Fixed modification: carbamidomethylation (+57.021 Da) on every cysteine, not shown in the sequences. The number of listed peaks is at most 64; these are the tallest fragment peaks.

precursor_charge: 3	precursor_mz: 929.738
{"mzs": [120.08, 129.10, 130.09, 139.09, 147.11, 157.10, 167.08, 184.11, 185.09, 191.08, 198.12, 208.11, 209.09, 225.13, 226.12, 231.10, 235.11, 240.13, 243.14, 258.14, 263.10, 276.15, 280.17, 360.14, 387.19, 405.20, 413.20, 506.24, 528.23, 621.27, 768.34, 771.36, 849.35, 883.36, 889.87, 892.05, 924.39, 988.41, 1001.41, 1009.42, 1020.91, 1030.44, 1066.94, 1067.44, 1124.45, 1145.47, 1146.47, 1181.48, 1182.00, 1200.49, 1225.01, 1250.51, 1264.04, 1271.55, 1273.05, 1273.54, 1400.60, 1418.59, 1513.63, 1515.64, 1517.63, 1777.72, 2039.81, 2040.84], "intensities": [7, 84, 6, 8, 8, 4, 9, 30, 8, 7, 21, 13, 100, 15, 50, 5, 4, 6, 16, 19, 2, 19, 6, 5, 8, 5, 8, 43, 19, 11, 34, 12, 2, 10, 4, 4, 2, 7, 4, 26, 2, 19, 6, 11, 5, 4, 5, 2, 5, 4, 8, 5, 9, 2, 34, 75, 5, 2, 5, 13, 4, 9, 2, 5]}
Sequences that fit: {"NKPSIDDSRPMSANEDFDFDTEEK": "99%"}
Mods: none
Intensity explained: 51%
Protein's organism: Homo sapiens
Stretches of unproven order: N1-K2, P3-I5, S8-E15
Annotation:
147.11  y1 +K
276.15  y2 +E
405.20  y3 +E
506.24  y4 +T
621.27  y5 +D
768.34  y6 +F
883.36  y7 +D
1030.44  y8 +F
1145.47  y9 +D
1009.42  y17^2+
1066.94  y18^2+ +D
1124.45  y19^2+ +D
243.14  b2 +NK
129.10  y1-18
130.09  y1-17
258.14  y2-18
387.19  y3-18
1264.04  y22-18^2+
225.13  b2-18
226.12  b2-17
360.14  int(TEE)
413.20  int(PSID)
528.23  int(PSIDD)
120.08  Imm-F
1067.44  y18^2+ isotope
1146.47  y9 isotope

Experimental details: Derived from Homo sapiens. The experiment used HCD for fragmentation.